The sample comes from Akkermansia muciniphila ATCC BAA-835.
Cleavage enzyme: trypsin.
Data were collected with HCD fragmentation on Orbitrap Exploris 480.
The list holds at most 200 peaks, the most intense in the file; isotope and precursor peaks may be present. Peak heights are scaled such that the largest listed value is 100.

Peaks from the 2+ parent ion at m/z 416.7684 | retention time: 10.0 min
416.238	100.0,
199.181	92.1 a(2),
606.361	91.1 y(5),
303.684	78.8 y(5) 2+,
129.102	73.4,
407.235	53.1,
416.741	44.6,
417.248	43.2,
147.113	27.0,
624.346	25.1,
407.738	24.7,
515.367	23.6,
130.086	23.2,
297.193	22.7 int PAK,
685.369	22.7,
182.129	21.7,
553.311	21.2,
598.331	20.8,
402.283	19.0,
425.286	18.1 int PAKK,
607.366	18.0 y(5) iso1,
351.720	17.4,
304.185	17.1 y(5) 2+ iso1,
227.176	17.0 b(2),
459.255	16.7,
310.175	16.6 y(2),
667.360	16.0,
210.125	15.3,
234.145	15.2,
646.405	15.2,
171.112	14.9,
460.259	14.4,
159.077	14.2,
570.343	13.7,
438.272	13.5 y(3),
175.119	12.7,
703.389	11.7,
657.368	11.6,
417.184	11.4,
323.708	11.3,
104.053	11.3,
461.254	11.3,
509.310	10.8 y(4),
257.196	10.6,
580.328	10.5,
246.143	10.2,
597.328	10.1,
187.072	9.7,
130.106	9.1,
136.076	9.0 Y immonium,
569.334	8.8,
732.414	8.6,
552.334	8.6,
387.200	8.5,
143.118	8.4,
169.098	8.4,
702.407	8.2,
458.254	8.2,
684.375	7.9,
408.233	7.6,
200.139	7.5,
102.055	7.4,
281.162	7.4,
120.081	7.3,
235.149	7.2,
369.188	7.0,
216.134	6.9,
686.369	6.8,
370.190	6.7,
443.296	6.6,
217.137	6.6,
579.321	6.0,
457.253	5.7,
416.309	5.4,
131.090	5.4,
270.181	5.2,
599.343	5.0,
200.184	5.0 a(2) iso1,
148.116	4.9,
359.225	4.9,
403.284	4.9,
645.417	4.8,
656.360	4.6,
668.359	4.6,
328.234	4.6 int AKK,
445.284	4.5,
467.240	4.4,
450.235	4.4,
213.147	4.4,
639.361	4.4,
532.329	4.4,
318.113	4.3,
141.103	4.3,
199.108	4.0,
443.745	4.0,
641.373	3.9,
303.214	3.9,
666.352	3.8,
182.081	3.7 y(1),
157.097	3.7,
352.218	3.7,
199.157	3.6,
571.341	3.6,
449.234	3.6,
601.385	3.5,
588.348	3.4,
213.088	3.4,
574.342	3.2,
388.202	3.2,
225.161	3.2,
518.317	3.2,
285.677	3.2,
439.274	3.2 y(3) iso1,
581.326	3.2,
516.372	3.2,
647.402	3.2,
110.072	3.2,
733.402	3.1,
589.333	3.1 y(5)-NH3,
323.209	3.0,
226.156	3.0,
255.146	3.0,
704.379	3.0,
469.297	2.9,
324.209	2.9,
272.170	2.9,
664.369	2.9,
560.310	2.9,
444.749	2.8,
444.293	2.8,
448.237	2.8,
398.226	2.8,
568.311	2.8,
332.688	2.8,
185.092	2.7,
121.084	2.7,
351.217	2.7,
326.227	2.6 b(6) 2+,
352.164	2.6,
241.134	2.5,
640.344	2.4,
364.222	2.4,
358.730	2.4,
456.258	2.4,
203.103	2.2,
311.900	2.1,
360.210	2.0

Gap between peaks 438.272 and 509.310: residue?
A gap of 71.038 fits alanine (A), residue mass 71.037.

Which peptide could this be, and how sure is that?
LIPAKKY
Certainty: high, 95%
Next best: nothing close

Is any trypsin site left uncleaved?
Yes, 2: after K5 and K6.

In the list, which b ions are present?
b2 and b6.